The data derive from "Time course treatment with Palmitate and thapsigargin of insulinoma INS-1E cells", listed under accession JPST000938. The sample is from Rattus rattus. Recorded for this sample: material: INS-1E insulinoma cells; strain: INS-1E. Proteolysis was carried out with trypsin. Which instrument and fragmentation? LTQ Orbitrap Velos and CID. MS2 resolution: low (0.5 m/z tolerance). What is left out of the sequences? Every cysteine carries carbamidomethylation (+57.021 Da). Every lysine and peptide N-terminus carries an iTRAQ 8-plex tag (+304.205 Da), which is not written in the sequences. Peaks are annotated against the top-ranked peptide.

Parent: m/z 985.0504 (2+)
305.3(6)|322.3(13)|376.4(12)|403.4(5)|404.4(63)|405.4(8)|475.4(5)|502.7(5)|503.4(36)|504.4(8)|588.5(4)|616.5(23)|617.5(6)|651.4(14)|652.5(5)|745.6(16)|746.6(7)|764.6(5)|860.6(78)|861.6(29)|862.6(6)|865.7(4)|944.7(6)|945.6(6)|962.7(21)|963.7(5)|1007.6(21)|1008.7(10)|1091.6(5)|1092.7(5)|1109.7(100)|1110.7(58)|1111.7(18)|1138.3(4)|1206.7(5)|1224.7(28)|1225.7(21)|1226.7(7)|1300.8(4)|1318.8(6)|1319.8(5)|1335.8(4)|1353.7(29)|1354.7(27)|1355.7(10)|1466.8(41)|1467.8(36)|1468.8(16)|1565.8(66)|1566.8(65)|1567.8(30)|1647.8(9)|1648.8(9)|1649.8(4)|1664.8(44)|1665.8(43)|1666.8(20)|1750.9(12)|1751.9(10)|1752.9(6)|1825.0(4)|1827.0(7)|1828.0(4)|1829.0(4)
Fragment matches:
* 322.3 = y2 +FR
* 651.4 = y5 +SLE
* 764.6 = y6 +I
* 865.7 = y7 +T
* 962.7 = y8 +P
* 1109.7 = y9 +F
* 1224.7 = y10 +D
* 1353.7 = y11 +E
* 1466.8 = y12 +L
* 1565.8 = y13 +V
* 404.4 = b1 +V
* 503.4 = b2 +V
* 616.5 = b3 +L
* 745.6 = b4 +E
* 860.6 = b5 +D
* 1007.6 = b6 +F
* 1318.8 = b9 +PTI
* 305.3 = y2-NH3
* 944.7 = y8-H2O
* 945.6 = y8-NH3
* 1091.6 = y9-H2O
* 1206.7 = y10-H2O
* 1335.8 = y11-H2O
* 1300.8 = b9-H2O
* 376.4 = a1
* 475.4 = a2
* 588.5 = a3
* 405.4 = b1 isotope
* 504.4 = b2 isotope
* 617.5 = b3 isotope
* 652.5 = y5 isotope
* 861.6 = b5 isotope
* 963.7 = y8 isotope
* 1008.7 = b6 isotope
* 1110.7 = y9 isotope
* 1225.7 = y10 isotope
* 1319.8 = b9 isotope
* 1354.7 = y11 isotope
* 1467.8 = y12 isotope
* 1566.8 = y13 isotope
ID: VVLEDFPTISLEFR
Probability correct: 99%
Calculated mass: 1968.0875 Da | Error: -0.6 ppm | Intensity explained: 76% | Bond coverage: 10 of 13